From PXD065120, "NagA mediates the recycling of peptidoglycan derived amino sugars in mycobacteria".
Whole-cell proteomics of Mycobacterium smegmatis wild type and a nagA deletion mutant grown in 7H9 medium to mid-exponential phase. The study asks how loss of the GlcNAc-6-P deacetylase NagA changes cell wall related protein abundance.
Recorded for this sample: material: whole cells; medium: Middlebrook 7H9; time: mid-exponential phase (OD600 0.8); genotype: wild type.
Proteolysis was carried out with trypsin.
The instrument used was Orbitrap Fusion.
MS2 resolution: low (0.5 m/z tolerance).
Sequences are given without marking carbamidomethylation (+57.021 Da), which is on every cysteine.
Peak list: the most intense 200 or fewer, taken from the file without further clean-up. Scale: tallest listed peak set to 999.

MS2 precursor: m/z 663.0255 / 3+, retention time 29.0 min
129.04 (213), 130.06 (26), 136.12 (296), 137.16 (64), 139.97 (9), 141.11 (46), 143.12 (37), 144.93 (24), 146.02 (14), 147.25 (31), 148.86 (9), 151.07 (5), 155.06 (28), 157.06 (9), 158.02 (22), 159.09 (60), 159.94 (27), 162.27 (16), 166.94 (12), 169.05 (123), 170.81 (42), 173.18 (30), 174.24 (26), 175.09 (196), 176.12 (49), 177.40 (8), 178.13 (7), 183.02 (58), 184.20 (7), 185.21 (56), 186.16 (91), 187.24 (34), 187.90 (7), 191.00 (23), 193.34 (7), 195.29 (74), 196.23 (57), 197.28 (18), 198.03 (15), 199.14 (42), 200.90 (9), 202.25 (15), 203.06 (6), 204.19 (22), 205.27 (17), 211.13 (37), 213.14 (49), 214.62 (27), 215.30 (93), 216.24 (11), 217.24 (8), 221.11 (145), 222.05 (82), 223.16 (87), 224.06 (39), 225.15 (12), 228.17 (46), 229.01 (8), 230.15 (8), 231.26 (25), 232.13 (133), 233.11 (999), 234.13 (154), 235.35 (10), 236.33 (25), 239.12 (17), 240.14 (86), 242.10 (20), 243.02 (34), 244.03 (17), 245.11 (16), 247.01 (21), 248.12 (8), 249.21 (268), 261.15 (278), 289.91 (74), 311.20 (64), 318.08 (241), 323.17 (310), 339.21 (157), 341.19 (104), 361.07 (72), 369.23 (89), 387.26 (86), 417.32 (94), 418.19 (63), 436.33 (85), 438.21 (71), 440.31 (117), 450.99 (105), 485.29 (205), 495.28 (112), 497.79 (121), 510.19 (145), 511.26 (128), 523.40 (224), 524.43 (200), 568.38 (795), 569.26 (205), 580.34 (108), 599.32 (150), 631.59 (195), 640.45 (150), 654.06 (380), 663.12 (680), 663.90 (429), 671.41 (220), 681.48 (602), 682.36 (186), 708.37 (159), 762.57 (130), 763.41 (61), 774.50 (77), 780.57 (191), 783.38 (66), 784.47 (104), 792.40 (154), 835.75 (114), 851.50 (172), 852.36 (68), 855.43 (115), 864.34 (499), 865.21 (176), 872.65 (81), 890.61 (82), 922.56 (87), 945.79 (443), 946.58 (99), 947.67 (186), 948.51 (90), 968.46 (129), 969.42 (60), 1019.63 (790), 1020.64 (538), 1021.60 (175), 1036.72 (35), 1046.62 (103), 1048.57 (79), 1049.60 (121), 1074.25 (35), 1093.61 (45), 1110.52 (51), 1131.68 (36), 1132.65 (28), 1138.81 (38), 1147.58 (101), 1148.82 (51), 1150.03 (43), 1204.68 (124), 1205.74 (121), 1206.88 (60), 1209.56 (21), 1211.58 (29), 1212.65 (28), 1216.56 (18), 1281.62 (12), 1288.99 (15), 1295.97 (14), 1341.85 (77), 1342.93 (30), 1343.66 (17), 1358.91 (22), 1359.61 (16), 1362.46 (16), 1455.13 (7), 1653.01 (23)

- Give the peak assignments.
  - 175.09: y1
- 232.13: y2
- 369.23: y3
- 185.21: y3^2+
- 440.31: y4
- 568.38: y6
- 681.48: y7
- 780.57: y8
- 851.50: y9
- 922.56: y10
- 1019.63: y11
- 510.19: y11^2+
- 1147.58: y12
- 1204.68: y13
- 1341.85: y14
- 671.41: y14^2+
- 792.40: y17^2+
- 835.75: y18^2+
- 864.34: y19^2+
- 945.79: y20^2+
- 261.15: b2
- 318.08: b3
- 783.38: b8
- 968.46: b10
- 654.06: b14^2+
- 774.50: b17^2+
- 762.57: y8-H2O
- 387.26: b4-H2O
- 233.11: a2
- 136.12: Y immonium
- 569.26: y6 isotope
- 682.36: y7 isotope
- 763.41: y8-H2O isotope
- 852.36: y9 isotope
- 969.42: b10 isotope
- 1020.64: y11 isotope
- 1342.93: y14 isotope

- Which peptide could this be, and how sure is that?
  PYGSGALHGKPAAVIGAAHGR
Estimated probability: 99%

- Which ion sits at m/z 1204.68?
  The peak at m/z 1204.68 is y13: the last 13 residues (GKPAAVIGAAHGR), charge 1+.

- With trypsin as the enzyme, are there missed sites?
  No.

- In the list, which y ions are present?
  y1, y2, y3, y4, y6, y7, y8, y9, y10, y11, y12, y13, y14, y17, y18, y19 and y20.

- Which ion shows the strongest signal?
  The signal at m/z 233.11 is annotated a2: the first 2 residues (PY), charge 1+, minus CO.